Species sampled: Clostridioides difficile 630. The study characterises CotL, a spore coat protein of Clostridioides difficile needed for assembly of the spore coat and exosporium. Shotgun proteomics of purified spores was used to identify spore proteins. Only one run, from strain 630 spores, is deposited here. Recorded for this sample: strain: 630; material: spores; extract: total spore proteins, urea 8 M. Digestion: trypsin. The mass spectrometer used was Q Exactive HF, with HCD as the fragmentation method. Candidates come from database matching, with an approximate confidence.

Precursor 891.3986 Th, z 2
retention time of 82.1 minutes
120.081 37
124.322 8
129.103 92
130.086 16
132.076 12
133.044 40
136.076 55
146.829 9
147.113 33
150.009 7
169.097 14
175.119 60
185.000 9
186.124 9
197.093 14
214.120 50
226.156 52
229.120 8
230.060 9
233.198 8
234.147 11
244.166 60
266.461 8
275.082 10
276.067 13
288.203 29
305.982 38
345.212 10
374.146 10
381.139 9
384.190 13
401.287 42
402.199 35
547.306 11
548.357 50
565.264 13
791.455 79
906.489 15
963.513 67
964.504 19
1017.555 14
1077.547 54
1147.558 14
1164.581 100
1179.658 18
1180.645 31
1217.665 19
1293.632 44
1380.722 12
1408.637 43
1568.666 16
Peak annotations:
y1 +R	175.12
y2 +L	288.20
y3 +L	401.29
y4 +F	548.36
y6 +GW	791.46
y7 +D	906.49
y8 +G	963.51
y9 +N	1077.55
y10 +S	1164.58
y11 +E	1293.63
y12 +D	1408.64
y13 +C[+57.0215]	1568.67
b2 +VN	214.12
b3 +C[+57.0215]	374.15
y10-NH3	1147.56
b2-NH3	197.09
a2	186.12
internal-NC[+57.0215]	275.08
internal-C[+57.0215]D	276.07
immonium F	120.08
immonium C(cam)	133.04
Putative peptide: VNC[+57.0215]DESNGDGWFLLR (near certain, 99%)
Molecular formula: C76H112N22O26S; Matched intensity: 55%; Backbone bonds with an ion: 12 of 14; Protein match: Phosphohexomutase (CD630_23180, Q185J2); Species: Clostridioides difficile